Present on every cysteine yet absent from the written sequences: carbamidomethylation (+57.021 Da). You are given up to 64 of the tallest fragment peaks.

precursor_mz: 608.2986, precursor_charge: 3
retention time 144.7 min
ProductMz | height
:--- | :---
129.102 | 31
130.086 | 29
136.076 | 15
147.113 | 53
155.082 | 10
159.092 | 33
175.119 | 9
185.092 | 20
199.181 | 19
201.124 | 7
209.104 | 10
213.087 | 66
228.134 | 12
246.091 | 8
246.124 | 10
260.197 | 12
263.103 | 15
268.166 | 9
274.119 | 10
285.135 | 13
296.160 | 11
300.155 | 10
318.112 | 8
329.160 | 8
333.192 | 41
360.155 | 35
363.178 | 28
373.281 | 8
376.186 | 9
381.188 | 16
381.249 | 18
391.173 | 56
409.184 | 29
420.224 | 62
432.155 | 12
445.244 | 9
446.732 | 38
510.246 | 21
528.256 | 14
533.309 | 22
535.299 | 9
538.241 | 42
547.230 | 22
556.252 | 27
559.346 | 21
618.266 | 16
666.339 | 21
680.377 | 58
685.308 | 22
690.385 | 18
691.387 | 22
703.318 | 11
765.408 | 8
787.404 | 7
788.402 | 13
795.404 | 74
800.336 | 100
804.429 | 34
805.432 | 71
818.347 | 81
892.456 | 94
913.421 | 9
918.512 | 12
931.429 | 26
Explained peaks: 129.102 is y1-H2O, 130.086 is y1-NH3, 147.113 is y1, 159.092 is imm. W, 185.092 is int. PD-CO, 201.124 is int. LS, 209.104 is int. AH, 213.087 is int. PD, 246.124 is int. SW-CO, 263.103 is int. FD, 274.119 is int. SW, 285.135 is int. HF, 333.192 is y2, 360.155 is int. PDF, 376.186 is int. FDL, 381.188 is a4, 391.173 is b4-H2O, 409.184 is b4, 420.224 is y3, 446.732 is y7++, 528.256 is a5, 533.309 is y4, 538.241 is b5-H2O, 547.230 is int. HFFD, 556.252 is b5, 680.377 is y5, 685.308 is b6-H2O, 703.318 is b6, 795.404 is y6, 800.336 is b7-H2O, 818.347 is b7, 892.456 is y7, 913.421 is b8-H2O, 931.429 is b8
Leading candidate: EAAHFFDLPDFLSWK, 0.99
Formula: C89H119N19O23
Theoretical neutral mass: 1821.8726 Da
Precursor error: +0.7 ppm
Cleavages seen: 11 of 14
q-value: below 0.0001
Precursor neutral mass: 1821.874 Da
Residues the ladder does not order: E1-H4

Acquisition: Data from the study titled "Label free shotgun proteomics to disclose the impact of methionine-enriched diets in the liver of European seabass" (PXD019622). Material from Dicentrarchus labrax was analysed. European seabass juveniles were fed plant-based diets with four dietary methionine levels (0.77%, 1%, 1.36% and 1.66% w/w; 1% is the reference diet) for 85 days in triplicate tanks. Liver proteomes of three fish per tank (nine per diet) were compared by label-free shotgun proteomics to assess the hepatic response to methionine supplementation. The sample: material: liver; time: 85 days of feeding. enzyme=trypsin. For these measurements the instrument was Q Exactive.